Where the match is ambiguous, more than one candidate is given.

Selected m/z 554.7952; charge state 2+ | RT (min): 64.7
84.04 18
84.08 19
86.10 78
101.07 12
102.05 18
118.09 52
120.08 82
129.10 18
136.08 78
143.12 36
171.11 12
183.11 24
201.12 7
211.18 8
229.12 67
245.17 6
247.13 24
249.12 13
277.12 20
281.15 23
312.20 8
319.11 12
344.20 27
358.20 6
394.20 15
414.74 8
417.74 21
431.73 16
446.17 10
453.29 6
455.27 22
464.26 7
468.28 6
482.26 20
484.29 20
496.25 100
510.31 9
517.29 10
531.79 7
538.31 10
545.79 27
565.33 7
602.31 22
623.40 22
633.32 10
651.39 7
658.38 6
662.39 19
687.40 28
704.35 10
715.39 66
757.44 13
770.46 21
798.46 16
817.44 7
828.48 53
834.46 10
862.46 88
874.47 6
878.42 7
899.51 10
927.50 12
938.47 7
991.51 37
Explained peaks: 118.09 y1, 247.13 y2, 394.20 y3, 938.47 y7, 171.11 b2, 455.27 b4, 602.31 b5, 715.39 b6, 358.20 b6²⁺, 862.46 b7, 431.73 b7²⁺, 991.51 b8, 496.25 b8²⁺, 229.12 y2-H2O, 874.47 y7-CH4SO, 538.31 b5-CH4SO, 651.39 b6-CH4SO, 798.46 b7-CH4SO, 927.50 b8-CH4SO, 143.12 a2, 687.40 a6, 834.46 a7, 545.79 precursor-H2O²⁺, 249.12 internal FE-CO, 277.12 internal FE, 84.04 E-H2O immonium, 86.10 L/I immonium, 101.07 Q immonium, 102.05 E immonium, 120.08 F immonium
Proposed peptide: GLQRM(ox)IFEV (confidence 99%)
Modifications: oxidation on M5; Theoretical neutral mass: 1107.5747 Da; Precursor error: +1.1 ppm; Explained intensity: 63%; Bond coverage: 6 of 8; Protein match: Phagosome assembly factor 1 (PHAF1, Q9BSU1); Measured neutral mass: 1107.576 Da; Order not fixed by the main ion series: G1-L2, Q3-R4

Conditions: Species sampled: Homo sapiens. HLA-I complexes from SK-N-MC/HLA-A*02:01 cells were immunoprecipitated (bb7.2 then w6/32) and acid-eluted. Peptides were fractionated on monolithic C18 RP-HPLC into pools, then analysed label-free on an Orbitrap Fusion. Experimental condition: run type: fraction series; strain: SK-N-MC expressing HLA-A*02:01; material: cells; health: Ewing sarcoma; treatment: interferon gamma; dose: 100 IU/mL; time: 24 h; extract: HLA class I peptides (bb7.2 immunoprecipitation); fraction: 10. Undigested sample; no protease applied. Instrument and fragmentation method: Orbitrap Fusion, HCD.